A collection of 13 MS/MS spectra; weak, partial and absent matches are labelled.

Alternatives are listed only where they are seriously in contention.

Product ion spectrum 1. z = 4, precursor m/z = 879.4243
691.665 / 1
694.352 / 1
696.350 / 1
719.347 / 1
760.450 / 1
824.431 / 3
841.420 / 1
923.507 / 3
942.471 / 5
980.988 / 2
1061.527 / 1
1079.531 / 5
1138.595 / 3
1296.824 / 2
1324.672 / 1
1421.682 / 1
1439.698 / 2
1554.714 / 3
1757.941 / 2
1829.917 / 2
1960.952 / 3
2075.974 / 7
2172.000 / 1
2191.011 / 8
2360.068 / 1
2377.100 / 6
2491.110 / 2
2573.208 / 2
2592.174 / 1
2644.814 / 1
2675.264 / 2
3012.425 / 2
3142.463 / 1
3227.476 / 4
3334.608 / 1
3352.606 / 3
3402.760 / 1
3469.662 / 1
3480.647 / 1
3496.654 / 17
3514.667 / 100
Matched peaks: prec (3514.667) | y16 (2191.011) | y15 (2075.974) | y17 (2377.100) | y8 (1079.531) | y7 (942.471) | b25 (3227.476) | y14 (1960.952) | b8 (923.507) | b10 (1138.595) | b13 (1554.714) | y13 (1829.917) | b12 (1439.698) | y14^2 (980.988) | y18 (2491.110) | b20 (2573.208) | y23 (3012.425) | b12-H2O (1421.682) | y8-H2O (1061.527) | y5 (694.352) | b11 (1324.672) | y26-NH3 (3334.608) | y6 (841.420) | y17-NH3 (2360.068) | y19 (2592.174)
Possible peptides:
* YPIEHGIITNWDDMEKIWH[Carbamidomethyl]HTFYNELR | 0.40
* YPIEHGIITNWDDMEK[Carbamidomethyl]IWHHTFYNELR | 0.20
* YPIEHGIITNWDDME[Carbamidomethyl]KIWHHTFYNELR | 0.10
* other | 0.30
Same sequence; the site is what is uncertain.
Observed mass: 3513.668 Da

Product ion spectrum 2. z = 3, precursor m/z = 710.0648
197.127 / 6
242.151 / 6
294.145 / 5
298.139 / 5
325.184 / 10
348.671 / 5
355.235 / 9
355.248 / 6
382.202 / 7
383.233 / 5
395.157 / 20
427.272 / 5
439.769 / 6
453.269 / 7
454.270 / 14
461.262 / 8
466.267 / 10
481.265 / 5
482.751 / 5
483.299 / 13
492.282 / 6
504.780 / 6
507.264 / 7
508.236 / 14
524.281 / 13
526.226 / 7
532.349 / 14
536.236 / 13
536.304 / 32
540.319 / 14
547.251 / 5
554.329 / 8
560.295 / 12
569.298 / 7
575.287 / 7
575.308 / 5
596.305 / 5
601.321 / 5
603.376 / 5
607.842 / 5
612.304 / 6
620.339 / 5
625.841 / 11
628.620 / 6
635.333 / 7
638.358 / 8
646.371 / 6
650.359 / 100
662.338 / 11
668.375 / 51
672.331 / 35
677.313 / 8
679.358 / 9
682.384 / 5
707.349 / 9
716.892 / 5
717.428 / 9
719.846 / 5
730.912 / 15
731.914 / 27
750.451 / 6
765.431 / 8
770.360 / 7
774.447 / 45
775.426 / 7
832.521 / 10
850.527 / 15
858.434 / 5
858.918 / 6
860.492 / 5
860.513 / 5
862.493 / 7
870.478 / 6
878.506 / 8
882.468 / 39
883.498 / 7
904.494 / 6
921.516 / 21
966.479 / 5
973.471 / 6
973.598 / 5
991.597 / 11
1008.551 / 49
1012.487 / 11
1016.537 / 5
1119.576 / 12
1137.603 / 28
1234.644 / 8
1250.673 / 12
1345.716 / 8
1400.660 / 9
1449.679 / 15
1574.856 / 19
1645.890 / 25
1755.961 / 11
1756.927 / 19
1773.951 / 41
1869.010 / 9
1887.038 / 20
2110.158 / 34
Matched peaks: b6-H2O (650.359) | b6 (668.375) | y9 (1008.551) | y7 (774.447) | y16 (1773.951) | b16-H2O^2 (882.468) | y10 (1137.603) | y15 (1645.890) | y8 (921.516) | y17 (1887.038) | y14 (1574.856) | y16-NH3 (1756.927) | y13^2 (730.912) | y4 (532.349) | b4 (483.299) | y11 (1250.673) | y10-H2O (1119.576) | y10-H2O^2 (560.295) | y11^2 (625.841) | y16-H2O (1755.961) | b9 (991.597) | b4-NH3 (466.267) | y17-H2O (1869.010) | y6 (717.428) | b3 (355.235) | b5 (554.329) | y8^2 (461.262) | b8 (878.506) | b7 (765.431) | int PILE (453.269) | y10^2 (569.298) | y8-NH3 (904.494) | b2 (242.151) | y9^2 (504.780) | b8-H2O (860.492) | y12^2 (682.384) | b9-H2O (973.598) | y5 (603.376)
Possible peptides:
* QLLQANPILESFGNAK[Carbamidomethyl]TVK | 0.65
* QLLQANPILESFGNAKTVK[Carbamidomethyl] | 0.05
* other | 0.30
Same sequence; the site is what is uncertain.
Observed mass: 2127.173 Da

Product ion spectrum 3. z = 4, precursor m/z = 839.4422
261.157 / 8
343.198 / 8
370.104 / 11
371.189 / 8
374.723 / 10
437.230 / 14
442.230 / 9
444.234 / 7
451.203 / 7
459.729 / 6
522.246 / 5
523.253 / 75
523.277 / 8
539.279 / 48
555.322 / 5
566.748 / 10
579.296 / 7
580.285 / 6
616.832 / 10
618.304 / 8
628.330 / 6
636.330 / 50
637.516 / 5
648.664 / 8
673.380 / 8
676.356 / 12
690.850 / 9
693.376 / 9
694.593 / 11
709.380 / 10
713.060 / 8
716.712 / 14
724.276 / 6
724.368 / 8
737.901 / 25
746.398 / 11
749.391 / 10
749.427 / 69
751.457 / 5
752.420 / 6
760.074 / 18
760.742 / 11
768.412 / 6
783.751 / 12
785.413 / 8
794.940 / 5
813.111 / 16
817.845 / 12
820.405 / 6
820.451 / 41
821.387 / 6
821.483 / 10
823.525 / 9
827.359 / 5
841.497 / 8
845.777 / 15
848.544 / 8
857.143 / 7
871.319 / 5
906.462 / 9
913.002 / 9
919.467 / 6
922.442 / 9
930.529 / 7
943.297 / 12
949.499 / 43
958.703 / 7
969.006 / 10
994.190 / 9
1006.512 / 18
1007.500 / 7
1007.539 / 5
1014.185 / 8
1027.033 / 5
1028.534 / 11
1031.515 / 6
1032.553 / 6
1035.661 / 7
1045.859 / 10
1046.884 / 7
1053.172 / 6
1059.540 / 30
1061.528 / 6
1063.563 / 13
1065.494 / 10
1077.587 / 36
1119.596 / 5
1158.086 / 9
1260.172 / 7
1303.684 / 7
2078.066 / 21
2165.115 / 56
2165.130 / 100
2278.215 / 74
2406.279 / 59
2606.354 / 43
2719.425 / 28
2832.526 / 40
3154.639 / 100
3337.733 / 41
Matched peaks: b18 (2165.130) | y4 (523.253) | b19 (2278.215) | y6 (749.427) | b20 (2406.279) | y5 (636.330) | y9^2 (539.279) | y8 (949.499) | b22 (2606.354) | y7 (820.451) | b24 (2832.526) | y9-H2O (1059.540) | b23 (2719.425) | b19^3 (760.074) | b21^3 (845.777) | y16-NH3^2 (969.006) | int IQEA (442.230) | y2 (261.157) | b22^2 (1303.684) | b10-H2O^2 (579.296) | int QQHQ (522.246)
Possible peptides:
* [Carbamidomethyl]-SIVDYKPSLDLLEQQHQLIQEALIFDNK | 0.35
* other | 0.65
Observed mass: 3353.740 Da

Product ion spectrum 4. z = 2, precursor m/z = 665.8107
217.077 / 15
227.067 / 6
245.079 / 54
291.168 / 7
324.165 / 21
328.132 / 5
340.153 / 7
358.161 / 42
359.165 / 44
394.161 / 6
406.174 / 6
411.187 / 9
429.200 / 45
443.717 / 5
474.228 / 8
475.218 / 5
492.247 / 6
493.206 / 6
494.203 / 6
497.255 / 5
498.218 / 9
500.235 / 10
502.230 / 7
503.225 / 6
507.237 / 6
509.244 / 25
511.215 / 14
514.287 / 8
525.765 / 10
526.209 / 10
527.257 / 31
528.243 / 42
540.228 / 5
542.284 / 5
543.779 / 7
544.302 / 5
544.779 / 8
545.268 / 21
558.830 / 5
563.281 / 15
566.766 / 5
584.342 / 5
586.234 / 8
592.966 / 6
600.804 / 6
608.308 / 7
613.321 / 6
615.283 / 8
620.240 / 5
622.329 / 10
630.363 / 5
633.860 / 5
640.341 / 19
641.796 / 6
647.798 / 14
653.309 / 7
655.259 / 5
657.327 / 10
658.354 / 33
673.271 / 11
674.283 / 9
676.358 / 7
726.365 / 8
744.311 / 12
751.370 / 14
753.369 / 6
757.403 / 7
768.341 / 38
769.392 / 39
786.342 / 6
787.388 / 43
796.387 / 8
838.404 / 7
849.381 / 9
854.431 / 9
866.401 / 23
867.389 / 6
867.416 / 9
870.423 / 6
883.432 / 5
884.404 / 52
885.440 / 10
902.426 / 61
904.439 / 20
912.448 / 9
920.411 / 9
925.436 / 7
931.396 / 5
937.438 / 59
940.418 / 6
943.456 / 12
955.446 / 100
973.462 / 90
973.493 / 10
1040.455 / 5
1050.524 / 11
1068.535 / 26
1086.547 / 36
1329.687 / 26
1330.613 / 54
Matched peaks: y10-H2O (955.446) | y10 (973.462) | y9 (902.426) | b2 (245.079) | prec (1330.613) | y9-H2O (884.404) | b4 (429.200) | y8 (787.388) | b3 (358.161) | y6-NH3 (528.243) | y8-H2O (769.392) | b7-H2O (768.341) | y11 (1086.547) | y7 (658.354) | y6-H2O (527.257) | y11-H2O (1068.535) | y6 (545.268) | y7-H2O (640.341) | b6 (673.271) | b5-H2O (526.209) | b4-H2O (411.187) | y5 (474.228) | y11^2 (543.779) | b3-H2O (340.153) | y12^2 (608.308) | y3 (291.168) | b2-H2O (227.067) | b7 (786.342) | b10 (1040.455) | b6-H2O (655.259)
Possible peptides:
* DELADEIANS[Dehydrated]SGK | 0.65
* DELADEIANSS[Dehydrated]GK | 0.10
* other | 0.25
Same sequence; the site is what is uncertain.
Observed mass: 1329.607 Da

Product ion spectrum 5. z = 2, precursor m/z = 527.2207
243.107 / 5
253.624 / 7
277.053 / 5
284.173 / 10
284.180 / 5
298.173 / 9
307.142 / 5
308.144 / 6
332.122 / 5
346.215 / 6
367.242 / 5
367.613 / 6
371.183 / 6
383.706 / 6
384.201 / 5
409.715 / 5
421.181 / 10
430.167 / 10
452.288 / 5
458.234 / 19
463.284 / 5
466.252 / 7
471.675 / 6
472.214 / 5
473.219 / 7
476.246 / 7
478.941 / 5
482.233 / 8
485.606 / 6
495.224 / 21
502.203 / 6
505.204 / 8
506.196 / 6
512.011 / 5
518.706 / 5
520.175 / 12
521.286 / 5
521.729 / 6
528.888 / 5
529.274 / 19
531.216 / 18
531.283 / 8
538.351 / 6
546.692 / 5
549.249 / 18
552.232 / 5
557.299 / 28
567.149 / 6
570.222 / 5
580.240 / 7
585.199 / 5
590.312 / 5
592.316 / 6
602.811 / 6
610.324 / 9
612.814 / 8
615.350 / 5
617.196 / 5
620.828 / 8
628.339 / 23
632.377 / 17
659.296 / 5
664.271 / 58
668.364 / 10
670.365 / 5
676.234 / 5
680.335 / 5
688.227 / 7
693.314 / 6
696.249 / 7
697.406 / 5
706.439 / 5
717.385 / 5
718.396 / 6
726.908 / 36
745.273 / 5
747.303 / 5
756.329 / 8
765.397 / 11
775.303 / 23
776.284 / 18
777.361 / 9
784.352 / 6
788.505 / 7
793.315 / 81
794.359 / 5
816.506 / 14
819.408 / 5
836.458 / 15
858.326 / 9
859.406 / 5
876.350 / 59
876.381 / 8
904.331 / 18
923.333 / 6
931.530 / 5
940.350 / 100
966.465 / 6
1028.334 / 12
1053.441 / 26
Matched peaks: y7 (940.350) | y6 (793.315) | y7-CH4SO (876.350) | y5 (664.271) | prec (1053.441) | y6-H2O (775.303) | prec-CH4SO^2 (495.224) | y6-NH3 (776.284) | y4 (549.249) | int M[Oxidation]EDQ (520.175) | y3 (421.181) | b4 (505.204) | y7-NH3 (923.333) | y2 (307.142) | prec-NH3^2 (518.706) | b6 (747.303)
Possible peptides:
* IM[Oxidation]EDQNC[Carbamidomethyl]K | 0.99
Theoretical neutral mass: 1052.4267 Da | Error: +0.2 ppm | Matched intensity: 40% | Taxon: Mus musculus | Observed mass: 1052.427 Da | Termini: one end was not made by the enzyme

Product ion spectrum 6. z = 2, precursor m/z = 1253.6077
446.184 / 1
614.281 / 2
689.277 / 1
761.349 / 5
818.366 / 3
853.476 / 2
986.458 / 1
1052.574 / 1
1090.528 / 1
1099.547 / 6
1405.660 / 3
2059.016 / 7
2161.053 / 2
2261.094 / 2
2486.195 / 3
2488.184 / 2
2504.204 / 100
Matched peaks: prec (2504.204) | y21 (2059.016) | b11 (1099.547) | b7 (761.349) | y14 (1405.660) | b8 (818.366) | b6 (614.281) | b10 (986.458) | b4 (446.184)
Possible peptides:
* TQDTPAFGPALPEGGGPFAANADFR isolated at M+2 | 0.90
Theoretical neutral mass: 2503.1768 Da | Matched intensity: 90% | Taxon: Mus musculus | Observed mass: 2505.201 Da (M+2 peak)

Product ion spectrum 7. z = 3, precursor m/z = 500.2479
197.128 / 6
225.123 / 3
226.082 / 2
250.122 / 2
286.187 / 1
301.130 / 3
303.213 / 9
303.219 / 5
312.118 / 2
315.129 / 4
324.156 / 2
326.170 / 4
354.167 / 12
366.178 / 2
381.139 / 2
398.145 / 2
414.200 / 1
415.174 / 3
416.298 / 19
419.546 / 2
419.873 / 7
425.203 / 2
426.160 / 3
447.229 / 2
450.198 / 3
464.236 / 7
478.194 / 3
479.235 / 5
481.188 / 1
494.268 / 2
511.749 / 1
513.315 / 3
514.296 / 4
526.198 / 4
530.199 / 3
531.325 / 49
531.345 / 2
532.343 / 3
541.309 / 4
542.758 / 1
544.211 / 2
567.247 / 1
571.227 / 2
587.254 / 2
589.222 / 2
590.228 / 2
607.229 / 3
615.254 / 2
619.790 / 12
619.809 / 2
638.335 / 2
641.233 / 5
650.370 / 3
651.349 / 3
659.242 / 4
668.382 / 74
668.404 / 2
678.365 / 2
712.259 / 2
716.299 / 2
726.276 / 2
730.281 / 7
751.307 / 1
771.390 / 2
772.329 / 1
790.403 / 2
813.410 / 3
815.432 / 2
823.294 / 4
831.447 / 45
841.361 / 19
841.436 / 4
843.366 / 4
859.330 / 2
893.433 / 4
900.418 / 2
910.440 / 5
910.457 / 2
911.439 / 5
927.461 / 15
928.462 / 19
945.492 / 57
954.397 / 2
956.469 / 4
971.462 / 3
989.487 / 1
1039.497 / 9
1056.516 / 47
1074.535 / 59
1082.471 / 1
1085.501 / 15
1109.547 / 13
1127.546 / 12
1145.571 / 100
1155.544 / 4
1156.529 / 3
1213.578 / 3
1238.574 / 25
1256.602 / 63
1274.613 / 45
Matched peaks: y9 (1145.571) | y5 (668.382) | y10-H2O (1256.602) | y8 (1074.535) | y7 (945.492) | y4 (531.325) | y8-H2O (1056.516) | y10 (1274.613) | y6 (831.447) | y3 (416.298) | y7-NH3 (928.462) | b3 (354.167) | y2 (303.213) | a2 (197.128) | y4-NH3 (514.296) | a3 (326.170) | int AEN (315.129) | y4-H2O (513.315) | int NYH (415.174) | y5-H2O (650.370) | b2 (225.123) | int AENY (478.194) | int NYHD (530.199) | int YH (301.130) | b4 (425.203) | int HDI (366.178) | y2-NH3 (286.187)
Possible peptides:
* [Glu->pyro-Glu]-ELEAENYHDIKR | 0.75
* other | 0.25
Observed mass: 1497.722 Da

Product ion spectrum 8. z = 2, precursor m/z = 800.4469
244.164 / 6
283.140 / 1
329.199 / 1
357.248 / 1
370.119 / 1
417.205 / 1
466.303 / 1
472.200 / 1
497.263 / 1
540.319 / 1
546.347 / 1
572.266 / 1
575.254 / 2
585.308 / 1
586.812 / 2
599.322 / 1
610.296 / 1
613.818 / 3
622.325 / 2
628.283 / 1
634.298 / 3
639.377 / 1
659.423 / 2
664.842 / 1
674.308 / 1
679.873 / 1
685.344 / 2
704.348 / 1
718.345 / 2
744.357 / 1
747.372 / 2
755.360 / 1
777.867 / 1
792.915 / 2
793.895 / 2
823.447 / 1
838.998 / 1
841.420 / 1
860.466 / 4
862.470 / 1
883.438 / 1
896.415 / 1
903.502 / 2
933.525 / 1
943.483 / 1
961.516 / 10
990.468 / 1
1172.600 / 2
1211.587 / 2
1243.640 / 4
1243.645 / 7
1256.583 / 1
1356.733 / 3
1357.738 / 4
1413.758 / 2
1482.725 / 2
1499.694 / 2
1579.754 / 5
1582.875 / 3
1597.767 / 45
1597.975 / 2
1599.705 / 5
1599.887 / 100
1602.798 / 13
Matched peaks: prec (1599.887) | b7 (961.516) | b10 (1243.645) | y2 (244.164) | b11 isotope (1357.738) | b6 (860.466) | b4 (634.298) | b10-NH3^2 (613.818) | b11 (1356.733) | b5 (747.372) | b9^2 (586.812) | b9 (1172.600) | b10^2 (622.325) | y6 (639.377) | y3 (357.248) | b7-H2O (943.483)
Possible peptides:
* [Carbamidomethyl]-QRYEILTPNAIPK | 0.40
* QRYE[Carbamidomethyl]ILTPNAIPK | 0.20
* other | 0.40
Same sequence; the site is what is uncertain.
Observed mass: 1598.879 Da

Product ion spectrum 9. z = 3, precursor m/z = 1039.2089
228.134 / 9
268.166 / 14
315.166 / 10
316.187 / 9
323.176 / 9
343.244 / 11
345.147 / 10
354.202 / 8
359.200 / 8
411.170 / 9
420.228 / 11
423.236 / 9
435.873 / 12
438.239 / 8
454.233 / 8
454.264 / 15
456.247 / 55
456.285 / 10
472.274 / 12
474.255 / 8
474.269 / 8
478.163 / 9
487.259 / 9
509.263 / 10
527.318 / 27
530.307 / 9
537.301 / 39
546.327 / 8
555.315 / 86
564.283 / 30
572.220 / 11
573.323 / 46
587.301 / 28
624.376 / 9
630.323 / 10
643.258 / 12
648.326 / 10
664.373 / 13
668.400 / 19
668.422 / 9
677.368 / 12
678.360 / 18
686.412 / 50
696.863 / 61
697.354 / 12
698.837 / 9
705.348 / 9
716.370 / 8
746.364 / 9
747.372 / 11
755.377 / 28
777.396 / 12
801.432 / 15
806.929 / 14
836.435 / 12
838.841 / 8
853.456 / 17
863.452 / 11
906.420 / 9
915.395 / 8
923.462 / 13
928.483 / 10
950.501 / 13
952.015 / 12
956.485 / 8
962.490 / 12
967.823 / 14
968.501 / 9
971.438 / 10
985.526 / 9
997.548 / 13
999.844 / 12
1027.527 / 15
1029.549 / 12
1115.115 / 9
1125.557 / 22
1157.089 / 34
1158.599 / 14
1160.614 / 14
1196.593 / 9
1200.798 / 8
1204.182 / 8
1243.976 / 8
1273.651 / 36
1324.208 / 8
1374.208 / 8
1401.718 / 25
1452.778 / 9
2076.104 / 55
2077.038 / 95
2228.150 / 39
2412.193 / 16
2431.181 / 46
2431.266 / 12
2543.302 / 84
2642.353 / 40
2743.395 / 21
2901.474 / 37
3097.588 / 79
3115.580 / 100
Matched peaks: prec (3115.580) | b6-H2O (555.315) | y24 (2543.302) | y13^2 (696.863) | b5-H2O (456.247) | b7 (686.412) | b6 (573.323) | y25 (2642.353) | y21 (2228.150) | y28 (2901.474) | y5 (564.283) | y10 (1125.557) | y26 (2743.395) | b7-H2O (668.400) | b17-H2O^2 (853.456) | y23-H2O (2412.193) | b8 (801.432) | int PVA (268.166) | y28^3 (967.823) | y17^2 (950.501) | y6 (677.368) | y3 (420.228) | b15-H2O^2 (747.372) | y12^2 (648.326) | b3 (316.187) | y11 (1196.593) | b5 (474.255) | int PVAEG (454.233)
Possible peptides:
* TLTGTVIDSGDGVTH[Carbamidomethyl]VIPVAEGYVIGSC[Carbamidomethyl]IK | 0.65
* other | 0.35
Observed mass: 3114.605 Da

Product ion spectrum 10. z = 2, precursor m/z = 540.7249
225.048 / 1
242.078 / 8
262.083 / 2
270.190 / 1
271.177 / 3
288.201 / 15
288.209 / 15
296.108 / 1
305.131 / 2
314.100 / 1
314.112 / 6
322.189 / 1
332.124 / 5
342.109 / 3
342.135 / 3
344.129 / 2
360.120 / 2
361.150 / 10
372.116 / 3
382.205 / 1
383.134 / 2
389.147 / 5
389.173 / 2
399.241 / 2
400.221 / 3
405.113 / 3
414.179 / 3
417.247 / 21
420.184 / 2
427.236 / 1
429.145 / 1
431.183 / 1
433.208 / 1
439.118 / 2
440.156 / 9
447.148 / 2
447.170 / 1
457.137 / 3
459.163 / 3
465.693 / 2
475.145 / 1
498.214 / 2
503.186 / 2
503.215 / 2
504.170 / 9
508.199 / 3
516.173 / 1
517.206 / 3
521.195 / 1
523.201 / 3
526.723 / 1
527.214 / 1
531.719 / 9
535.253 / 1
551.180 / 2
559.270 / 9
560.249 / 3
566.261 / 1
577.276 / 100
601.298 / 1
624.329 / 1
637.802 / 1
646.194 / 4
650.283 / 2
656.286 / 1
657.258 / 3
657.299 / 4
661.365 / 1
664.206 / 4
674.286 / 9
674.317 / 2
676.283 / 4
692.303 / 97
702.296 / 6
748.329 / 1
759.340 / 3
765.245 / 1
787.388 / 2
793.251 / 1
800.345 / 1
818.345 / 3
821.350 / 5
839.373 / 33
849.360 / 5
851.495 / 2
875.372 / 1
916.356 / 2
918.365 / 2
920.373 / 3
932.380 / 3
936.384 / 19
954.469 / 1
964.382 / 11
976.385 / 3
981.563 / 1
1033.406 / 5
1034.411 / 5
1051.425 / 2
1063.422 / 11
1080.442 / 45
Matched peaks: y4 (577.276) | y5 (692.303) | prec (1080.442) | y6 (839.373) | y3 (417.247) | y7 (936.384) | y2 (288.201) | a4 (361.150) | y4-H2O (559.270) | b5 (504.170) | y5-H2O (674.286) | prec-H2O^2 (531.719) | b3 (242.078) | int SD[Dehydrated]F-H2O (314.112) | b4 (389.147) | int SD[Dehydrated]F (332.124) | y6-H2O (821.350) | b6 (664.206) | b6-H2O (646.194) | y2-NH3 (271.177) | y4-NH3 (560.249) | y3-NH3 (400.221) | y7-H2O (918.365) | int D[Dehydrated]FD (360.120) | y6^2 (420.184) | y8-H2O^2 (503.215) | y3-H2O (399.241) | int SD[Dehydrated]FD (447.148) | b7 (793.251)
Possible peptides:
* GSD[Dehydrated]FDC[Carbamidomethyl]ELR | 0.85
* other | 0.15
Theoretical neutral mass: 1079.4342 Da | Error: +1.0 ppm | Matched intensity: 70% | Taxon: Mus musculus | Observed mass: 1079.435 Da

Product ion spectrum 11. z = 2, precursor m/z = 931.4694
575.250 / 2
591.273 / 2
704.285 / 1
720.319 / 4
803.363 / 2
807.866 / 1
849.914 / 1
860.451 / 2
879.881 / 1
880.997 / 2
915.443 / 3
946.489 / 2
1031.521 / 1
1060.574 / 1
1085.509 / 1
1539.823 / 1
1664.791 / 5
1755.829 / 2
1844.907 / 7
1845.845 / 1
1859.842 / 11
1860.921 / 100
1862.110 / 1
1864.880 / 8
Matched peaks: y6 (720.319) | b6 (803.363) | y5 (591.273) | y8 (946.489) | b4 (575.250) | b5 (704.285) | b14-NH3^2 (849.914)
Possible peptides:
* [Carbamidomethyl]-KMEEEVLLLEDQNSK | 0.10
* K[Carbamidomethyl]MEEEVLLLEDQNSK | 0.10
* KM[Carbamidomethyl]EEEVLLLEDQNSK | 0.05
* KME[Carbamidomethyl]EEVLLLEDQNSK | 0.05
* other | 0.70
Same sequence; the site is what is uncertain.
Observed mass: 1860.924 Da

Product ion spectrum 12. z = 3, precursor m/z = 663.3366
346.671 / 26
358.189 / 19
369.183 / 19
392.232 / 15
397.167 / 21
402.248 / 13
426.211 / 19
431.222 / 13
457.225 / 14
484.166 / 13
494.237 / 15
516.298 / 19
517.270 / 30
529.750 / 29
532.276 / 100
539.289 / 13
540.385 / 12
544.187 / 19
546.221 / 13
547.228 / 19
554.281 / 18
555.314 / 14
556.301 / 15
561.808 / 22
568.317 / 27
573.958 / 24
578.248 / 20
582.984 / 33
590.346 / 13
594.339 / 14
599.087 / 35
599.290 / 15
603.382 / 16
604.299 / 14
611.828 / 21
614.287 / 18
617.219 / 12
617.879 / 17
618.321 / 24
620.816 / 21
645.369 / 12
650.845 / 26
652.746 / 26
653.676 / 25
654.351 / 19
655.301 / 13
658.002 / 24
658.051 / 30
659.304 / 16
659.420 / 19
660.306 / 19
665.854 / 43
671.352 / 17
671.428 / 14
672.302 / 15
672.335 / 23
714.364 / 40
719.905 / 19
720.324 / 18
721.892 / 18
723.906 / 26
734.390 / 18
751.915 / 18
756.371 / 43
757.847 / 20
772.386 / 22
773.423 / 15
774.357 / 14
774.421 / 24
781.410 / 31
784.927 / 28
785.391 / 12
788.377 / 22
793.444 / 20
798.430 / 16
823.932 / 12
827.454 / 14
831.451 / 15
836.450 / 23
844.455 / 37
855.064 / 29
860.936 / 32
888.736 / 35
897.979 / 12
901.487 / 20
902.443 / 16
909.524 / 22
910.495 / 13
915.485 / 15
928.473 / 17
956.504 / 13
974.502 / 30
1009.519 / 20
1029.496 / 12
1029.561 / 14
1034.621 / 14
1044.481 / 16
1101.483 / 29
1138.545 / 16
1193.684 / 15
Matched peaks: y5 (532.276) | y8 (844.455) | b11^2 (672.335) | y13^2 (721.892) | b7 (902.443) | b5 (659.304) | b10-H2O^2 (599.290) | y7 (773.423) | y15-NH3^2 (827.454) | b4 (546.221) | y6 (645.369)
Possible peptides:
* [Carbamidomethyl]-MEIDLKDLEAQIEAANK | 0.30
* other | 0.70
Observed mass: 1986.988 Da

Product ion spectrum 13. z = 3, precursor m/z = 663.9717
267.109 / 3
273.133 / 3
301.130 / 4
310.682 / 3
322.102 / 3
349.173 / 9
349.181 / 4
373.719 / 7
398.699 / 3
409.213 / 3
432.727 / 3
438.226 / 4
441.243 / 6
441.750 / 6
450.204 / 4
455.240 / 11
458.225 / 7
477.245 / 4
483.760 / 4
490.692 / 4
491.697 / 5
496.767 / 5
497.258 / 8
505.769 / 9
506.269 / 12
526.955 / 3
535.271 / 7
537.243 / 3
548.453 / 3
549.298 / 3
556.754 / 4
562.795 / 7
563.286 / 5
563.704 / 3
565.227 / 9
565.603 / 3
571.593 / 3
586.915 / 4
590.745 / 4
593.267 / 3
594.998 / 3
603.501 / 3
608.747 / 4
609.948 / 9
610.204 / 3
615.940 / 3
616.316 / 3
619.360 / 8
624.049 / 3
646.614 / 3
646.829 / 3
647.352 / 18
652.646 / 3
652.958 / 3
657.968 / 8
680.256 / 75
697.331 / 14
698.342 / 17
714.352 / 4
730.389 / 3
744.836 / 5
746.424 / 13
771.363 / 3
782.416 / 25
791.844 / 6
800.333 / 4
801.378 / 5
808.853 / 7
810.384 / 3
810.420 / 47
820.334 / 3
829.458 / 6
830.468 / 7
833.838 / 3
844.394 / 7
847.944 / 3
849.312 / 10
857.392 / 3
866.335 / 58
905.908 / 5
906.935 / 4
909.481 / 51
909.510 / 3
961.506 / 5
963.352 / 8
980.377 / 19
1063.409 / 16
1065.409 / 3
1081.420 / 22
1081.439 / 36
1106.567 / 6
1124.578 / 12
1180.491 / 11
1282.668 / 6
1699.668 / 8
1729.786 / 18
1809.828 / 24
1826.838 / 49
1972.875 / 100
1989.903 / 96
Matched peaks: none made
Possible peptides: unassigned
Observed mass: 1988.893 Da

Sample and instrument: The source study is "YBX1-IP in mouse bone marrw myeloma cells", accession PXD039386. Source organism: Mus musculus. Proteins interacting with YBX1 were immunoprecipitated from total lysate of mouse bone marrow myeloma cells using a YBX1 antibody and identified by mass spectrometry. Digestion protease: trypsin. Setup: Q Exactive HF, CID.